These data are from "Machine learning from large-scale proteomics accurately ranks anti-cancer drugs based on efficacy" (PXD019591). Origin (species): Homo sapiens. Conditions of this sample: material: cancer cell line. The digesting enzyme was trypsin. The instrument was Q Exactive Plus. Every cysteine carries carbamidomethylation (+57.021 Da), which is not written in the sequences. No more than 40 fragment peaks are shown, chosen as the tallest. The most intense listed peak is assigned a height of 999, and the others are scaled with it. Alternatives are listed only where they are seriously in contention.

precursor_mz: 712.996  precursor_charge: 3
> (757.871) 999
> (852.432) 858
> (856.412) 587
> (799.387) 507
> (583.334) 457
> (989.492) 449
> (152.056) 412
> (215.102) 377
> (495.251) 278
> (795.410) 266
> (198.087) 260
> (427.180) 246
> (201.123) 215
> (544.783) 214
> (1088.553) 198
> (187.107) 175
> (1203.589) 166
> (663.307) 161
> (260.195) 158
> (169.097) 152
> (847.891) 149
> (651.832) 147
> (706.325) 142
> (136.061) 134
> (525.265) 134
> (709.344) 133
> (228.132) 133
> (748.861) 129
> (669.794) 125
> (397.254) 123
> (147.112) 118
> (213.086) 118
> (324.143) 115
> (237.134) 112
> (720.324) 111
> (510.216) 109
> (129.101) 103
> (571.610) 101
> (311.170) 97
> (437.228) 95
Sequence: VDINT(+79.97)PDVDVHGPDWHLK [0.99]
PTMs: phosphorylation on T5; Monoisotopic mass: 2135.9677 Da; Bonds covered: 13 of 17; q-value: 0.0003; From protein: Neuroblast differentiation-associated protein AHNAK (AHNAK, Q09666); Protein's organism: Homo sapiens; Residues the ladder does not order: V1-D2, I3-T5, P13-D14
Fragment ions:
ion	m/z
y1	147.112
y2	260.195
y3	397.254
y4	583.334
y6	795.410
y7	852.432
y8	989.492
y8++	495.251
y9	1088.553
y9++	544.783
y10	1203.589
y11++	651.832
y12++	709.344
y13++	757.871
b2	215.102
y1-H2O	129.101
y13-H2O++	748.861
y14-H3PO4++	799.387
y15-H3PO4++	856.412
b5-H3PO4	525.265
a2	187.107
PD internal	213.086
IN internal	228.132
VH internal	237.134
WH internal	324.143
PDVD internal	427.180
WHL internal	437.228
PDVDVH internal	663.307